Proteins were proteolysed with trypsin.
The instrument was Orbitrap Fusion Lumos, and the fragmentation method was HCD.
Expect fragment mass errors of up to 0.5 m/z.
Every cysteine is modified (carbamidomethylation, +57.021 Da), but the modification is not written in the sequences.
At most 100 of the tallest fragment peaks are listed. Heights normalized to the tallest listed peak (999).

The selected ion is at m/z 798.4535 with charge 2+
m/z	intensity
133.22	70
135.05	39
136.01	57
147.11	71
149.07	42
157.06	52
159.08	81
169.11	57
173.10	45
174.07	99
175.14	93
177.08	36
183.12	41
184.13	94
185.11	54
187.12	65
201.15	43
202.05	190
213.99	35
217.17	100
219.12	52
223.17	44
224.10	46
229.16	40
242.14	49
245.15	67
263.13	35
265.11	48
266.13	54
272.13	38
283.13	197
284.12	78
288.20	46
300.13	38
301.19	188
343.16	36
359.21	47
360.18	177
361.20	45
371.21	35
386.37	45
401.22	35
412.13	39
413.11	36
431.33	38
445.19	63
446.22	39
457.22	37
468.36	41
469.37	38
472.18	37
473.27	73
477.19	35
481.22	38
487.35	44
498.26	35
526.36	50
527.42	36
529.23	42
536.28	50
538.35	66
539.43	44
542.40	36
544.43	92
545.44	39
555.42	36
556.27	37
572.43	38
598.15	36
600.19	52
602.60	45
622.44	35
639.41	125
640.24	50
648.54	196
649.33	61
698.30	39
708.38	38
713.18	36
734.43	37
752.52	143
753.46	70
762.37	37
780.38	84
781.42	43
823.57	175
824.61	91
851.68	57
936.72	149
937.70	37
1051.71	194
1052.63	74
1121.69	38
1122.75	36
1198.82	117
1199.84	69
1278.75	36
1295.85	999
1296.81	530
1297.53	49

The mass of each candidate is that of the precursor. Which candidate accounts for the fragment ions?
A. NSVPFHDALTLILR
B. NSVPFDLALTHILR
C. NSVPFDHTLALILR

B, i.e. NSVPFDLALTHILR. Count of matched b and y ions: 14 for A, 21 for B and 16 for C.

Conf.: almost certain
Matched peaks: y1 175.14, y2 288.20, y4 538.35, y5 639.41, y6 752.52, y7 823.57, y8 936.72, y9 1051.71, y10 1198.82, y11 1295.85, y11²⁺ 648.54, b2 202.05, b3 301.19, y5-NH3 622.44, y11-NH3 1278.75, b2-H2O 184.13, b3-H2O 283.13, a2 174.07, y5 M+1 640.24, y6 M+1 753.46, y7 M+1 824.61, y8 M+1 937.70, y9 M+1 1052.63, y10 M+1 1199.84, y11 M+1 1296.81